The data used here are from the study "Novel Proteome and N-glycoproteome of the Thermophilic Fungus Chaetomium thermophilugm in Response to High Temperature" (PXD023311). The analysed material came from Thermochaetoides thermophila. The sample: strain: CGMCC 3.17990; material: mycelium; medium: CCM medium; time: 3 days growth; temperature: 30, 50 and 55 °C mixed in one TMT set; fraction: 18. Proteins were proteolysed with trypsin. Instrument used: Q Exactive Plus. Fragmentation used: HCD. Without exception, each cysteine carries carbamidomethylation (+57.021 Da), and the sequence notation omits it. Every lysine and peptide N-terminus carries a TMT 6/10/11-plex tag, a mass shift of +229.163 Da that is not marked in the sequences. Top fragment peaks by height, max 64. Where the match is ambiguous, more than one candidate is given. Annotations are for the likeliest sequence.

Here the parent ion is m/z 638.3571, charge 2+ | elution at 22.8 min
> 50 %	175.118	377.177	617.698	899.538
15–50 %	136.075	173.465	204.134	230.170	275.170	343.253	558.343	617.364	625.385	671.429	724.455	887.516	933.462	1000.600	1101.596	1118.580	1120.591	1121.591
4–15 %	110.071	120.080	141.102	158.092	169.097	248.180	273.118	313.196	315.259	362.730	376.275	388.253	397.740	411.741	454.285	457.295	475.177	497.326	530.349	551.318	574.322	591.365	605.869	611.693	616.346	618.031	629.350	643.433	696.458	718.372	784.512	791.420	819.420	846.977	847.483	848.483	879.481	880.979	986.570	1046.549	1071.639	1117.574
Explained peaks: {"y1-NH3": 158.09, "y1": 175.12, "cleaved tag": 230.17, "y2-NH3": 273.12, "a1": 315.26, "b1": 343.25, "y3": 377.18, "b2": 457.30, "y4-NH3": 475.18, "a3": 530.35, "b3": 558.34, "prec-H2O^2": 629.35, "a4": 643.43, "b4": 671.43, "y6": 718.37, "b5": 784.51, "y7": 819.42, "b6": 899.54, "y8": 933.46, "b7": 986.57, "b8": 1101.60}
Candidates, best first:
1) INTILDSDR	almost certain, 99%
Modifications: only the fixed ones | Formula: C51[13C]4H95N14[15N]O19 | Calculated monoisotopic mass: 1274.7033 Da | Precursor error: -2.9 ppm | Explained intensity: 38% | Backbone bonds with an ion: 8 of 8 | Protein: Putative resistance protein (CTHT_0025910, G0S691) | Protein positions: 1509-1517 | Protein's organism: Chaetomium thermophilum | Observed mass: 1274.700 Da